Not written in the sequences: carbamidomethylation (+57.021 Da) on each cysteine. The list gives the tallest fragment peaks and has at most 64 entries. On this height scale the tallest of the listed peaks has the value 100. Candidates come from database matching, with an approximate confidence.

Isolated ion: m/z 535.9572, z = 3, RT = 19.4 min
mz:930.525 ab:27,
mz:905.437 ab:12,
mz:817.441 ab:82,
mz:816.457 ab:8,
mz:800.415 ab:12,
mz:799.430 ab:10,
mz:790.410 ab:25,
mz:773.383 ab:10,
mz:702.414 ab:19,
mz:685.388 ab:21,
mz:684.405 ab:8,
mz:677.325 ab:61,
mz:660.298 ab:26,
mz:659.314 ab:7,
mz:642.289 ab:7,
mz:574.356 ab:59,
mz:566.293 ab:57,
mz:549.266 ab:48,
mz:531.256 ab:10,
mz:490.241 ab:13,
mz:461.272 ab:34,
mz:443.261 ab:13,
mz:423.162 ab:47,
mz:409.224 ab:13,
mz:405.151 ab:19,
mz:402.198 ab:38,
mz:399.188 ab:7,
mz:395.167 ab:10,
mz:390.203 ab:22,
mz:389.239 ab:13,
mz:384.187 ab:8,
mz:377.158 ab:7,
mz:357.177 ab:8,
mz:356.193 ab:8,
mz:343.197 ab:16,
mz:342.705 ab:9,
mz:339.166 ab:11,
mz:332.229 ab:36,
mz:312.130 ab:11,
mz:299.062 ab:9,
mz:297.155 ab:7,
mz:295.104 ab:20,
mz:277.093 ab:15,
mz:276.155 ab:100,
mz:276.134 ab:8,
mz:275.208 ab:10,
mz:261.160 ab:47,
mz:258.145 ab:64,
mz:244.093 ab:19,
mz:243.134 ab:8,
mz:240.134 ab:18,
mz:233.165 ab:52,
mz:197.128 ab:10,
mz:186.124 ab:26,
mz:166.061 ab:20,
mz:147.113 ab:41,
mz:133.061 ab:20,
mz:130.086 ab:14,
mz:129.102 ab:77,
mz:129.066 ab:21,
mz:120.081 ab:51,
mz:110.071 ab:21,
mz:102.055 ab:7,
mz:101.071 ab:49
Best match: KGTDFQLNQLEGKK [0.99]
Modified residues: none; Molecular formula: C70H116N20O23; Calculated monoisotopic mass: 1604.8522 Da; Error: -1.5 ppm; Share of listed intensity explained: 48%; Bonds covered: 11 of 13; Neutral mass: 1604.850 Da; Order not fixed by the main ion series: K1-G2, T3-D4
Peak identities:
ion	m/z
y(1)	147.113
y(2)	275.208
y(3)	332.229
y(4)	461.272
y(5)	574.356
y(6)	702.414
y(7)	816.457
b(2)	186.124
b(4)	402.198
b(5)	549.266
b(6)	677.325
b(6)^2	339.166
b(7)	790.410
y(1)-H2O	129.102
y(1)-NH3	130.086
y(4)-H2O	443.261
y(6)-H2O	684.405
y(6)-NH3	685.388
y(6)-H2O^2	342.705
y(6)-NH3^2	343.197
y(7)-NH3	799.430
b(4)-H2O	384.187
b(5)-H2O	531.256
b(6)-H2O	659.314
b(6)-NH3	660.298
b(7)-NH3	773.383
internal QLN	356.193
immonium Q	101.071
immonium E	102.055
immonium F	120.081

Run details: The origin of the sample is Mus musculus. Conditions of this sample: material: blood plasma. The protease here was trypsin. Fragmentation used: HCD.